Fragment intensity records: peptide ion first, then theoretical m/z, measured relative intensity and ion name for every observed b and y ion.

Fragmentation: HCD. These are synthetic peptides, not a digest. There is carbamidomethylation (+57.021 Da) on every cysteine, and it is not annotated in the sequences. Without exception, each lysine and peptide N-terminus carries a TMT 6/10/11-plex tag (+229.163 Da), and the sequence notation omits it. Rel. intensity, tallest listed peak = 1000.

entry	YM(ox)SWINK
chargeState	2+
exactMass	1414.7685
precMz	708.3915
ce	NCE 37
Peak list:
	376.276 <720> <y1>
	393.234 <990> <b1>
	490.319 <1000> <y2>
	540.269 <150> <b2>
	603.403 <500> <y3>
	627.301 <100> <b3>
	789.482 <510> <y4>
	813.380 <170> <b4>
	876.514 <570> <y5>
	926.464 <100> <b5>
	1040.507 <150> <b6>
END

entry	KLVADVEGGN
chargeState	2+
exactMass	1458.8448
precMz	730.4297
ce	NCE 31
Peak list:
	133.061 <70> <y1>
	190.082 <30> <y2>
	247.104 <50> <y3>
	376.146 <50> <y4>
	475.215 <20> <y5>
	493.326 <1000> <b5^2>
	542.860 <320> <b6^2>
	587.428 <50> <b1>
	607.381 <740> <b7^2>
	635.892 <310> <b8^2>
	664.403 <370> <b9^2>
	700.512 <40> <b2>
	799.581 <50> <b3>
	870.618 <30> <b4>
	985.645 <80> <b5>
	1084.713 <40> <b6>
	1213.756 <30> <b7>
END

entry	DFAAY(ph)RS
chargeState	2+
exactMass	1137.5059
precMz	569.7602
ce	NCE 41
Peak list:
	106.050 <70> <y1>
	262.151 <110> <y2>
	345.197 <880> <b1>
	492.266 <540> <b2>
	505.181 <80> <y3>
	517.239 <200> <b6^2>
	563.303 <970> <b3>
	576.218 <130> <y4>
	634.340 <1000> <b4>
	647.255 <200> <y5>
	794.323 <630> <y6>
	877.369 <160> <b5>
END

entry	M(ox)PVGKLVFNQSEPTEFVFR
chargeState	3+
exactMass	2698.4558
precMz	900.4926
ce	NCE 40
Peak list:
	175.119 <540> <y1>
	322.187 <150> <y2>
	377.206 <250> <b1>
	421.256 <90> <y3>
	448.237 <20> <y7^2>
	474.258 <10> <b2>
	494.307 <50> <b5^2>
	550.849 <70> <b6^2>
	556.275 <30> <y9^2>
	568.324 <240> <y4>
	573.327 <20> <b3>
	600.383 <80> <b7^2>
	673.917 <30> <b8^2>
	697.367 <90> <y5>
	730.939 <30> <b9^2>
	794.968 <30> <b10^2>
	798.414 <70> <y6>
	838.484 <30> <b11^2>
	895.467 <1000> <y7>
	903.005 <40> <b12^2>
	987.606 <30> <b5>
	1024.510 <150> <y8>
	1035.565 <50> <y15^2>
	1064.075 <100> <y16^2>
	1100.690 <20> <b6>
	1111.542 <330> <y9>
	1140.111 <20> <b16^2>
	1162.136 <250> <y18^2>
	1353.643 <210> <y11>
	1500.712 <330> <y12>
	1599.780 <150> <y13>
	1712.864 <90> <y14>
END

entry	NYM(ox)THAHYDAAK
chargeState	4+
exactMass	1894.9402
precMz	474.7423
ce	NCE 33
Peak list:
	224.160 <50> <y2^2>
	259.679 <10> <y3^2>
	344.213 <90> <b1>
	367.510 <40> <b7^3>
	376.276 <920> <y1>
	414.886 <20> <y9^3>
	421.864 <20> <b8^3>
	446.713 <80> <b5^2>
	447.313 <750> <y2>
	460.206 <1000> <b9^3>
	467.253 <30> <y6^2>
	482.231 <110> <b6^2>
	483.885 <130> <b10^3>
	502.772 <50> <y7^2>
	507.276 <180> <b2>
	518.350 <490> <y3>
	550.761 <350> <b7^2>
	571.301 <50> <y8^2>
	621.825 <60> <y9^2>
	632.293 <30> <b8^2>
	633.377 <230> <y4>
	654.312 <30> <b3>
	689.806 <280> <b9^2>
	725.325 <90> <b10^2>
	755.360 <20> <b4>
	796.440 <30> <y5>
	892.418 <30> <b5>
	963.456 <50> <b6>
END

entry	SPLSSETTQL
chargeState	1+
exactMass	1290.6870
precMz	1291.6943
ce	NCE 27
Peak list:
	317.202 <520> <b1>
	527.339 <480> <b3>
	614.371 <360> <b4>
	701.403 <290> <b5>
	830.446 <800> <b6>
	931.493 <650> <b7>
	975.499 <990> <y9>
	1032.541 <670> <b8>
	1160.600 <1000> <b9>
END

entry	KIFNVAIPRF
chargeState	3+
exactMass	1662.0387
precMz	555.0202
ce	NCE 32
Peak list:
	166.086 <40> <y1>
	294.218 <170> <b1^2>
	350.760 <240> <b2^2>
	419.240 <100> <y3>
	424.294 <260> <b3^2>
	481.315 <430> <b4^2>
	530.850 <380> <b5^2>
	532.324 <80> <y4>
	566.368 <1000> <b6^2>
	603.361 <260> <y5>
	622.910 <600> <b7^2>
	700.512 <20> <b2>
	702.430 <140> <y6>
	816.473 <270> <y7>
	963.541 <190> <y8>
	1076.625 <110> <y9>
	1131.729 <40> <b6>
END

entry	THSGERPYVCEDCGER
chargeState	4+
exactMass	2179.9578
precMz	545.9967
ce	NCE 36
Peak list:
	175.119 <560> <y1>
	234.642 <210> <b2^2>
	278.158 <100> <b3^2>
	299.830 <60> <b6^3>
	304.162 <60> <y2>
	331.218 <180> <b1>
	361.183 <410> <y3>
	386.535 <180> <b8^3>
	419.558 <90> <b9^3>
	449.241 <80> <b6^2>
	468.277 <190> <b2>
	497.767 <80> <b7^2>
	521.214 <710> <y4>
	579.299 <1000> <b8^2>
	628.833 <680> <b9^2>
	636.241 <620> <y5>
	708.848 <210> <b10^2>
	765.283 <350> <y6>
	773.370 <100> <b11^2>
	785.325 <100> <y12^2>
	813.835 <190> <y13^2>
	830.883 <170> <b12^2>
	857.351 <300> <y14^2>
	925.314 <280> <y7>
END